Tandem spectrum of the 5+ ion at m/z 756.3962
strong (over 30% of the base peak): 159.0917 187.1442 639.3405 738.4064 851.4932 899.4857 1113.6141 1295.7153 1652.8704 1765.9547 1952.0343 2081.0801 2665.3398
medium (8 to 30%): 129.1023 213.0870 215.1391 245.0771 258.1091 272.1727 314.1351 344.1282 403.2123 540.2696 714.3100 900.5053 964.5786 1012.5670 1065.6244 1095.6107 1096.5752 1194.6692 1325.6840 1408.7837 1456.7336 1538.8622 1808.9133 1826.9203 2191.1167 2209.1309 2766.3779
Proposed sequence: TLAKVEQELTPDMLQEWLDELTETLLVVHMPR
Posterior probability: 99%
Modified residues: none
Chemical formula: C168H273N41O53S2
Precursor error: +2.0 ppm
Share of listed intensity explained: 93%
Cleavages seen: 21 of 31
Protein: Antithrombin-III (SERPINC1, P41361)
Observed mass: 3776.945 Da
Residues the ladder does not order: T1-L2, A3-E8, P11-D12, D19-L21, P31-R32
What each peak is: 159.0917 immonium W | 187.1442 a2 | 213.0870 int(PD) | 215.1391 b2 | 245.0771 int(DE) | 258.1091 int(EQ) | 272.1727 y2 | 314.1351 int(TPD) | 344.1282 int(PDM) | 403.2123 y3 | 540.2696 y4 | 639.3405 y5 | 714.3100 int(PDMLQE) | 738.4064 y6 | 851.4932 y7 | 899.4857 b8 | 964.5786 y8 | 1012.5670 b9 | 1065.6244 y9 | 1095.6107 b10-H2O | 1113.6141 b10 | 1194.6692 y10 | 1295.7153 y11 | 1325.6840 b12 | 1456.7336 b13 | 1652.8704 y14 | 1765.9547 y15 | 1808.9133 b16-H2O | 1826.9203 b16 | 1952.0343 y16 | 2081.0801 y17 | 2191.1167 y18-H2O | 2209.1309 y18 | 2665.3398 y22 | 2766.3779 y23

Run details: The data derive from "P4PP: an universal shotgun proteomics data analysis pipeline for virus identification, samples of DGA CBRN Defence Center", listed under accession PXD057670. Experimental condition: strain: Vero; material: cell culture supernatant; extract: SP3 bead-based trypsin digest. Digested with trypsin. The instrument in this experiment was Q Exactive.